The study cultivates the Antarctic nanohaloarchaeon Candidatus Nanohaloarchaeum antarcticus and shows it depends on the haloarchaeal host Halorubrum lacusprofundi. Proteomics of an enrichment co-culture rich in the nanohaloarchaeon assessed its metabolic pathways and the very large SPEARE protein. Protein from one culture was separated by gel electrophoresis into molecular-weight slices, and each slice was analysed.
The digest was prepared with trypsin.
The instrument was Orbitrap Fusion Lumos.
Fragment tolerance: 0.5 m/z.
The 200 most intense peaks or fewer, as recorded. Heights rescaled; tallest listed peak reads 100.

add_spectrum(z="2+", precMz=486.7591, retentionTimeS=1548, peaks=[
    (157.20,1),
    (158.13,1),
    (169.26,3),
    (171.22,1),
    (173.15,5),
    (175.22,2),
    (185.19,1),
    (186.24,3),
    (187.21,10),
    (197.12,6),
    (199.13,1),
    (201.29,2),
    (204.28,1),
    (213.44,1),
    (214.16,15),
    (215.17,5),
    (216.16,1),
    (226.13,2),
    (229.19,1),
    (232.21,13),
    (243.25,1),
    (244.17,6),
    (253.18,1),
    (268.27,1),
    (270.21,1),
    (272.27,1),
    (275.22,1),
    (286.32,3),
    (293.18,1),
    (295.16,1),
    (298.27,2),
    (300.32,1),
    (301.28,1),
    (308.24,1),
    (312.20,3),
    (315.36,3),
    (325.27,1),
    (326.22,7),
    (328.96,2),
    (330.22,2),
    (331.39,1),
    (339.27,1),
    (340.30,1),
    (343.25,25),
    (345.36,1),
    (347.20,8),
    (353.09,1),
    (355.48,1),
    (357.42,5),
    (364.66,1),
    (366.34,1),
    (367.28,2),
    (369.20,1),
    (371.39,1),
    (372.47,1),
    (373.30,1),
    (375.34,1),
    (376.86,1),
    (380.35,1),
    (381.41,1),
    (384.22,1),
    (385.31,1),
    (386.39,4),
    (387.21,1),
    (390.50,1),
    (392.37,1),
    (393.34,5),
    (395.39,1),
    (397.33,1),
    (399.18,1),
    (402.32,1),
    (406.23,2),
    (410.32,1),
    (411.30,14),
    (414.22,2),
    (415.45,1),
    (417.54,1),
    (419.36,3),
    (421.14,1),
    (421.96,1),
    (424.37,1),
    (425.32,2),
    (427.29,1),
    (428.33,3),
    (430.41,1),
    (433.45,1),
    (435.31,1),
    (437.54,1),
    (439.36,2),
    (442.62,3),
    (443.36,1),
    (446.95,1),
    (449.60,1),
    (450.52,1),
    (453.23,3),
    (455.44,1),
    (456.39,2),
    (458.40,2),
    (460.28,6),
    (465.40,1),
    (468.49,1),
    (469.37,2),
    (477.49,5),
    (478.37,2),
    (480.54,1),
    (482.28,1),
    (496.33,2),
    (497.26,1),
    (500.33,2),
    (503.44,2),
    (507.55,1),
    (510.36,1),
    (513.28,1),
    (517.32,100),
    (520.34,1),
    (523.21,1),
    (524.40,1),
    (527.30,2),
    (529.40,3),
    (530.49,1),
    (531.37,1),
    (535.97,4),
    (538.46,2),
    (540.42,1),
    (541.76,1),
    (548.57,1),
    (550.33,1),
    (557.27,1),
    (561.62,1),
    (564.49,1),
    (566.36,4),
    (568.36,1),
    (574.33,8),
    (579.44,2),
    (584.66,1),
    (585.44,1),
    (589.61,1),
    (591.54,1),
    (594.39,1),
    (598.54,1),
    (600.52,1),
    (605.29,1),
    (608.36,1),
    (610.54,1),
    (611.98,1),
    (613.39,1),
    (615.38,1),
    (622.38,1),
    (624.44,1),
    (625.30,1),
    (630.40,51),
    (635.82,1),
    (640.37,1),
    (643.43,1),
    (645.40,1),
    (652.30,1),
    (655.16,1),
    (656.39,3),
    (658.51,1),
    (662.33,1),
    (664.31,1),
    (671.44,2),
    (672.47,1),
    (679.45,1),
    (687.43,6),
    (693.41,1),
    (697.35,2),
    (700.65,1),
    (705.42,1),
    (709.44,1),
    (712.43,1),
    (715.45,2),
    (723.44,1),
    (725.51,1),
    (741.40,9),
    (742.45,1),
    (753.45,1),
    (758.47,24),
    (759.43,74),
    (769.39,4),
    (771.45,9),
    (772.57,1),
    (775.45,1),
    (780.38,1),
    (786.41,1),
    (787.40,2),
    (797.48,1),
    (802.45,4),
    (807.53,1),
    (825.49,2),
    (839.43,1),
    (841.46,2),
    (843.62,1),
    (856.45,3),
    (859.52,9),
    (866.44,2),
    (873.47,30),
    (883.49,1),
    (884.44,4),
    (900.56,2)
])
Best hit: VNEIGIDGR
Probability: 99%
Modifications: none; Molecular formula: C40H69N13O15; Monoisotopic mass: 971.5036 Da; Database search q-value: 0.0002
Ions assigned:
ion	m/z
y2	232.21
y3	347.20
y4	460.28
y5	517.32
y6	630.40
y7	759.43
y8	873.47
b2	214.16
b3	343.25
b7	741.40
y5-NH3	500.33
y8-NH3	856.45
b2-NH3	197.12
b3-NH3	326.22
a2	186.24
b7 isotope	742.45